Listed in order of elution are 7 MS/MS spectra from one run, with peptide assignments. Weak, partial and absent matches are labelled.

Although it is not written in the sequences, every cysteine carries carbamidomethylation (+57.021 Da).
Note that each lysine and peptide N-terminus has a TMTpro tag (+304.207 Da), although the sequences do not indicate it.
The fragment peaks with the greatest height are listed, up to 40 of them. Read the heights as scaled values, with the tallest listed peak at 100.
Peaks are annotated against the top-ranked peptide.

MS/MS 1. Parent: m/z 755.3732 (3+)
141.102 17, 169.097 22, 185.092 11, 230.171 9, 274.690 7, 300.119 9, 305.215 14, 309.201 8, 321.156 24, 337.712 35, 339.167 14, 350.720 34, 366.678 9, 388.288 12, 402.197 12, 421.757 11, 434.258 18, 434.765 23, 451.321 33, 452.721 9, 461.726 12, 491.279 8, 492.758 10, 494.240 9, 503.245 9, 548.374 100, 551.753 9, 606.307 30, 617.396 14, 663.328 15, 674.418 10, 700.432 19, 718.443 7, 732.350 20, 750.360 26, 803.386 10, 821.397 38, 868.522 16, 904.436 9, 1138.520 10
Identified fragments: 451.32 -> y1 +K, 548.37 -> y2 +P, 274.69 -> y2 2+, 492.76 -> y6 2+, 434.26 -> b1 +E, 491.28 -> b2 +G, 606.31 -> b3 +D, 663.33 -> b4 +G, 750.36 -> b5 +S, 821.40 -> b6 +A, 1138.52 -> b9 +TTD, 617.40 -> y3-H3PO4, 309.20 -> y3-H3PO4 2+, 718.44 -> y4-H3PO4, 732.35 -> b5-H2O, 803.39 -> b6-H2O, 904.44 -> b7-H2O, 141.10 -> internal-AP-CO, 169.10 -> internal-AP, 305.22 -> whole tag
Possible sequences:
1. EGDGSATTDAAPATS(ph)PK (0.99)
Matched intensity: 58%
Cleavages seen: 10 of 16
From protein: Neuromodulin (Gap43, P06837)
Protein positions: 82-98

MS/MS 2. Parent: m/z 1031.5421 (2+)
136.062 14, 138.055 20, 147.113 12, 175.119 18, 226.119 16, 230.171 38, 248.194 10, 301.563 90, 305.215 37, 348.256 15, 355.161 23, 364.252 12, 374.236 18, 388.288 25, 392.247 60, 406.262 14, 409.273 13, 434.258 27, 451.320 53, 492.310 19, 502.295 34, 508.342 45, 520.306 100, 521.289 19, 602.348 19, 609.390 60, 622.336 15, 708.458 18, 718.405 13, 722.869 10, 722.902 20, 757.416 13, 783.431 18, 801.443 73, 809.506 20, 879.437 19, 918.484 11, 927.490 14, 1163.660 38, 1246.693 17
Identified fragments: 451.32 -> y1 +K, 508.34 -> y2 +G, 609.39 -> y3 +T, 708.46 -> y4 +V, 809.51 -> y5 +T, 1163.66 -> y8 +PQE, 392.25 -> b1 +S, 520.31 -> b2 +Q, 718.41 -> b4 +PT, 1246.69 -> y9-H3PO4, 722.90 -> y11-H3PO4 2+, 502.30 -> b2-H2O, 801.44 -> b5-H3PO4, 364.25 -> a1, 492.31 -> a2, 226.12 -> internal-QP, 355.16 -> internal-PQE, 305.22 -> whole tag
Possible sequences:
1. SQPTT(ph)PQETVTGK (0.99)
Matched intensity: 59%
Cleavages seen: 9 of 12
From protein: Protein piccolo (Pclo, Q9QYX7)
Protein positions: 856-868

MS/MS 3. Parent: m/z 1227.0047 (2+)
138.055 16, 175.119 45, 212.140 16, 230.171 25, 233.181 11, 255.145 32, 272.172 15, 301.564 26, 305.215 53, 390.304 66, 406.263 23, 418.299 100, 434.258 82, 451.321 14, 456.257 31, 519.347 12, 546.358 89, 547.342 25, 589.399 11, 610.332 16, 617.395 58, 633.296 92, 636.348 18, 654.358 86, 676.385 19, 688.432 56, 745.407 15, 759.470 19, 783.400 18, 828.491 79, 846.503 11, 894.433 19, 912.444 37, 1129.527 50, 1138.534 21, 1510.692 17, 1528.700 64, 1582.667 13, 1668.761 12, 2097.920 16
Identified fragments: 175.12 -> y1 +R, 272.17 -> y2 +P, 456.26 -> y4 +PS, 654.36 -> y6 +PT, 783.40 -> y7 +E, 912.44 -> y8 +E, 434.26 -> b1 +E, 547.34 -> b2 +L, 676.39 -> b3 +E, 255.15 -> y2-NH3, 636.35 -> y6-H2O, 894.43 -> y8-H2O, 745.41 -> b4-H3PO4, 406.26 -> a1, 519.35 -> a2, 305.22 -> whole tag
Possible sequences:
1. ELES(ph)GTEES(ph)DEEPTPSPR (0.60)
2. ELES(ph)GT(ph)EESDEEPTPSPR (0.25)
3. ELESGT(ph)EES(ph)DEEPTPSPR (0.10)
Same sequence; the site is what is uncertain.

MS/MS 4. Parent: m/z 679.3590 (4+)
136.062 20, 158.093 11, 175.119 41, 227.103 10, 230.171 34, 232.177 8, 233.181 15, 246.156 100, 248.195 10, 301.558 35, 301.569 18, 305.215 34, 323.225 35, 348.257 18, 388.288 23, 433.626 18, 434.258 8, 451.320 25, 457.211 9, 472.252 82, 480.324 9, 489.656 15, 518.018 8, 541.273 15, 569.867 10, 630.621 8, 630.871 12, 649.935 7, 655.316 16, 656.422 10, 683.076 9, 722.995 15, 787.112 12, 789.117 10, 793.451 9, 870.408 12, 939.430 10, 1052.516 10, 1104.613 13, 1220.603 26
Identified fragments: 175.12 -> y1 +R, 246.16 -> y2 +A, 472.25 -> y4 +PE, 649.94 -> b3 2+ +KKE, 433.63 -> b3 3+, 489.66 -> b5 3+ +PA, 158.09 -> y1-NH3, 541.27 -> y5-H3PO4, 655.32 -> y6-H3PO4, 870.41 -> y8-H3PO4, 227.10 -> internal-EP, 305.22 -> whole tag
Possible sequences:
1. KKEPAIS(ph)SQNS(ph)PEAR (0.95)
Matched intensity: 46%
Cleavages seen: 5 of 14
From protein: Transcription elongation factor A protein 1 (Tcea1, P10711)
Protein positions: 90-104

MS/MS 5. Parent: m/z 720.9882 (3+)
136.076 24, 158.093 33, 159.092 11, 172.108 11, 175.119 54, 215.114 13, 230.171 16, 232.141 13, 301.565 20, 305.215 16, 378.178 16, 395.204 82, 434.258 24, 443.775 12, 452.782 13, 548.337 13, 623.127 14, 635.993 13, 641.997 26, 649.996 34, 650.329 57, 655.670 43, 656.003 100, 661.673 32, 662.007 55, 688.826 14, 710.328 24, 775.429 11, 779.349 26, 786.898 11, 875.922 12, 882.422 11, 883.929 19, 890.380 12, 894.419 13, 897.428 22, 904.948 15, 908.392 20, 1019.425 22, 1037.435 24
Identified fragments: 175.12 -> y1 +R, 232.14 -> y2 +G, 395.20 -> y3 +Y, 710.33 -> y5 +WE, 434.26 -> b1 +E, 158.09 -> y1-NH3, 215.11 -> y2-NH3, 378.18 -> y3-NH3, 779.35 -> y6-H3PO4, 908.39 -> y7-H3PO4, 1037.44 -> y8-H3PO4, 136.08 -> imm. Y, 159.09 -> imm. W, 305.22 -> whole tag
Possible sequences:
1. ERS(ph)LREES(ph)WEYGR (0.98)
Matched intensity: 38%
Cleavages seen: 5 of 12
From protein: Putative RNA-binding protein Luc7-like 1 (Luc7l, Q9CYI4)
Protein positions: 329-341

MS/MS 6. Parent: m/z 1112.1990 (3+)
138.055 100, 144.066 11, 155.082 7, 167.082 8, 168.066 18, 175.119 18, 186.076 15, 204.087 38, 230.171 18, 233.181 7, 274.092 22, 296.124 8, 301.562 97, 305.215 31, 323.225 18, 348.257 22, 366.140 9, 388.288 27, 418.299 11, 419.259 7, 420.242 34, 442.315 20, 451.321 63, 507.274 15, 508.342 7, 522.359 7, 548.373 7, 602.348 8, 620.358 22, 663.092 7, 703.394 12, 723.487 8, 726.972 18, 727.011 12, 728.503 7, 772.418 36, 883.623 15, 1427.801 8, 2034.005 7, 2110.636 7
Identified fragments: 451.32 -> y1 +K, 883.62 -> y2 +K, 442.32 -> y2 2+, 1427.80 -> y8, 420.24 -> b1 +D, 507.27 -> b2 +S, 620.36 -> b3 +L, 602.35 -> b3-H2O, 703.39 -> b4-H3PO4, 305.22 -> whole tag
Possible sequences:
1. DSLT(ph)S(ph)PEDELGAEVGDEAGDKK (0.90)
Matched intensity: 28%
Cleavages seen: 6 of 21
From protein: Protein FAM171A2 (Fam171a2, A2A699)
Protein positions: 784-805

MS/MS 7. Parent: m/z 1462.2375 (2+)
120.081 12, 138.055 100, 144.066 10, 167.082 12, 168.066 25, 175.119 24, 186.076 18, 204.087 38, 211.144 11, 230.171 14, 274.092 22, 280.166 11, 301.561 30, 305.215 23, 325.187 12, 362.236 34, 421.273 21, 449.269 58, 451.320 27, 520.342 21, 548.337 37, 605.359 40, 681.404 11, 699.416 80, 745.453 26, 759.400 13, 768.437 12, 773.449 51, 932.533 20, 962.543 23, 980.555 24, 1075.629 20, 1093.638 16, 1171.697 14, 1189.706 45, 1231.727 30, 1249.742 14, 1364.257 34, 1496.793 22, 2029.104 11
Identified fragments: 175.12 -> y1 +R, 699.42 -> y6, 362.24 -> b1 +G, 449.27 -> b2 +S, 548.34 -> b3 +V, 605.36 -> b4 +G, 773.45 -> b6 +PA, 681.40 -> y6-H2O, 768.44 -> y7-H3PO4, 962.54 -> y9-H3PO4, 1231.73 -> y11-H3PO4, 1496.79 -> b13-H3PO4, 980.56 -> b17-H3PO4 2+, 421.27 -> a2, 520.34 -> a3, 745.45 -> a6, 211.14 -> internal-PI, 325.19 -> internal-PIN, 305.22 -> whole tag
Possible sequences:
1. GSVGPAPS(ph)LSELDLRPPS(ph)PINLSR (0.70)
2. GSVGPAPSLS(ph)ELDLRPPS(ph)PINLSR (0.20)
Same sequence; the site is what is uncertain.
From protein: Proline-rich transmembrane protein 3 (Prrt3, Q6PE13)
Protein positions: 782-805

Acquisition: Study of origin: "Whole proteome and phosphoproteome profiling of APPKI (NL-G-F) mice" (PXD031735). Sample origin: Mus musculus. Conditions of this sample: material: brain. The proteins had been digested by trypsin. Instrument and fragmentation method: Q Exactive HF, HCD.